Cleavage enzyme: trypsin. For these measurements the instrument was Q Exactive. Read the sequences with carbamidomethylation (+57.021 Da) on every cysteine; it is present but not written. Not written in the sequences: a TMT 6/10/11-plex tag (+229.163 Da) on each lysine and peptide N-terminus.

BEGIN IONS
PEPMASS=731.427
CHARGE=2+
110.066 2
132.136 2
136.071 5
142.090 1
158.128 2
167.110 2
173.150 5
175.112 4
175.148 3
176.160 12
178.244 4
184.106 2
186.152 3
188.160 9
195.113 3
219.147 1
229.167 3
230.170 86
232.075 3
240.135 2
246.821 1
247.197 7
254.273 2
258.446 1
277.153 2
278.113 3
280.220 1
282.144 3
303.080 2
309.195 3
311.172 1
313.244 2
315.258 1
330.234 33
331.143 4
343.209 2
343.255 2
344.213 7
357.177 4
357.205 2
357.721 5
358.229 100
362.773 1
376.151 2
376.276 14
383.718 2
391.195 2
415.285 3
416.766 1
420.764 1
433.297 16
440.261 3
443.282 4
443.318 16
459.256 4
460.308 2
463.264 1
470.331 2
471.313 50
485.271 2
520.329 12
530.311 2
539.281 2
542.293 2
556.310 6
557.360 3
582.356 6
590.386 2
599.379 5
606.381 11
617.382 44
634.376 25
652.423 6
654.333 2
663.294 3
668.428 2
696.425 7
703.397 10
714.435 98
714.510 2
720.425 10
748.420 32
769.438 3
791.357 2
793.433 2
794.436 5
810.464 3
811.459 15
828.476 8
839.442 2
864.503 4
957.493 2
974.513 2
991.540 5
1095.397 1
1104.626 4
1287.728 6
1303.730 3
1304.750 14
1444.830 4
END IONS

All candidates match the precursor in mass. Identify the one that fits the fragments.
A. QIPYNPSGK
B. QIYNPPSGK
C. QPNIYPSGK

B, sequence QIYNPPSGK.

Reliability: confident
Identified fragments:
  195.113 int(PP)
  230.170 whole tag
  277.153 int(IY)
  278.113 int(YN)
  282.144 int(PPS)
  309.195 y4++
  330.234 a1
  357.721 y5++
  358.229 b1
  376.276 y1
  391.195 int(IYN)
  415.285 y2-H2O
  433.297 y2
  443.318 a2
  471.313 b2
  520.329 y3
  606.381 a3
  617.382 y4
  634.376 b3
  696.425 y5-H2O
  714.435 y5
  720.425 a4
  748.420 b4
  810.464 y6-H2O
  811.459 y6-NH3
  828.476 y6
  974.513 y7-NH3
  991.540 y7
  1104.626 y8